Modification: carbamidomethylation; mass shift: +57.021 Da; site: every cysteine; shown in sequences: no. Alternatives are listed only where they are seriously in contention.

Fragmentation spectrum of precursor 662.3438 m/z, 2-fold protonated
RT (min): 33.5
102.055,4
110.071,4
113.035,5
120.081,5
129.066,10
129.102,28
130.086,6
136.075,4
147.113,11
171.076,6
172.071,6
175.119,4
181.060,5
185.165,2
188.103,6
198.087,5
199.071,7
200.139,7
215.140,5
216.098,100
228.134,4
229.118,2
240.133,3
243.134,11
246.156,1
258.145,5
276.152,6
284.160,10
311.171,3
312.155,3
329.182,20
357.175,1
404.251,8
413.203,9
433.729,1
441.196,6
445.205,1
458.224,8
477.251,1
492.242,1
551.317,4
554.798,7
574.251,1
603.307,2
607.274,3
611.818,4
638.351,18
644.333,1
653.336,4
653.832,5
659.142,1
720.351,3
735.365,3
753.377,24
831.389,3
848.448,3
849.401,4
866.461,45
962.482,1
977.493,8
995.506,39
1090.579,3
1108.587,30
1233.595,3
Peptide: TNLELDSFKEK
Confidence: 0.99
Next best: none
Mods: none | Formula: C58H94N14O21 | Theoretical neutral mass: 1322.6718 Da | Mass error: +0.9 ppm | Cleavages seen: 10 of 10 | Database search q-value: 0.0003
Explained peaks: imm(E) (102.055); imm(F) (120.081); y1-H2O (129.102); y1-NH3 (130.086); y1 (147.113); a2 (188.103); b2-H2O (198.087); b2-NH3 (199.071); int. NL-CO (200.139); int. LE-CO (215.140); b2 (216.098); int. NL (228.134); int. LD (229.118); int. LE (243.134); y2-H2O (258.145); y2 (276.152); b3-H2O (311.171); b3-NH3 (312.155); b3 (329.182); int. NLE (357.175); y3 (404.251); y7(2+) (433.729); b4-NH3 (441.196); b4 (458.224); int. SFKE (492.242); y4 (551.317); y9(2+) (554.798); y10-NH3(2+) (603.307); y10(2+) (611.818); y5 (638.351); precursor-H2O(2+) (653.336); precursor-NH3(2+) (653.832); y6-H2O (735.365); y6 (753.377); y7-H2O (848.448); y7 (866.461); y8-H2O (977.493); y8 (995.506); y9-H2O (1090.579); y9 (1108.587)

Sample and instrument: The sample was digested using trypsin. For these measurements the instrument was Q Exactive HF.